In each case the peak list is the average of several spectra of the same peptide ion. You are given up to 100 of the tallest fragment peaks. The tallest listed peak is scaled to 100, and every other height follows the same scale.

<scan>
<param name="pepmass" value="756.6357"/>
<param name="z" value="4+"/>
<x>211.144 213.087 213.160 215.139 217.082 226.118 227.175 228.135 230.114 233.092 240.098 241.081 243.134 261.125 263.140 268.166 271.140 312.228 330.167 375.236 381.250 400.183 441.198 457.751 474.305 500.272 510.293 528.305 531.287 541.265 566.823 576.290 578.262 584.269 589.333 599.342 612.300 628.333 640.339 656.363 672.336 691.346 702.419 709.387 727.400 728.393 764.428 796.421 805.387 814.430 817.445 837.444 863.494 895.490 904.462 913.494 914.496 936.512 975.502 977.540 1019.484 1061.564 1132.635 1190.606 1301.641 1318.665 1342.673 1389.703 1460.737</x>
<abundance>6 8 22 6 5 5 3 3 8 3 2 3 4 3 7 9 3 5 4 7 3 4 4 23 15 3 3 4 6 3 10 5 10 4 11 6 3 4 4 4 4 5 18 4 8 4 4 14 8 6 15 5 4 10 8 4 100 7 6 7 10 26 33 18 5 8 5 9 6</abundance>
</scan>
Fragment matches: y3 +SLR at 375.236, y4 +V at 474.305, y5 +D at 589.333, y6 +L at 702.419, y7 +D at 817.445, y8 +P at 914.496, y8^2+ at 457.751, y9 +F at 1061.564, y9^2+ at 531.287, y10 +E at 1190.606, y11 +Q at 1318.665, y12 +A at 1389.703, y13 +A at 1460.737, b2 +VI at 213.160, b3 +V at 312.228, b5 +SE at 528.305, b6 +A at 599.342, b7 +G at 656.363, b8 +A at 727.400, b9 +S at 814.430, b10 +V at 913.494, y11-17 at 1301.641, b4-18 at 381.250, b5-18 at 510.293, b8-18 at 709.387, b9-18 at 796.421, b10-18 at 895.490, internal-PD at 213.087, internal-EL-28 at 215.139, internal-SE at 217.082, internal-EL at 243.134, internal-VY at 263.140, internal-AAQ at 271.140, internal-SEL at 330.167, internal-AAQE at 400.183, internal-PDLD at 441.198, b8 isotope at 728.393
Top candidate: VIVSEAGASVYSASELAAQEFPDLDVSLR
Certainty: firm, 99%
PTMs: none; Molecular formula: C133H211N33O47; Monoisotopic mass: 3022.5135 Da; Backbone bonds with an ion: 19 of 28; Protein match: Protein YhgF (yhgF, P46837)

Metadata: Organism: Escherichia coli. The peptide ions were fragmented by HCD.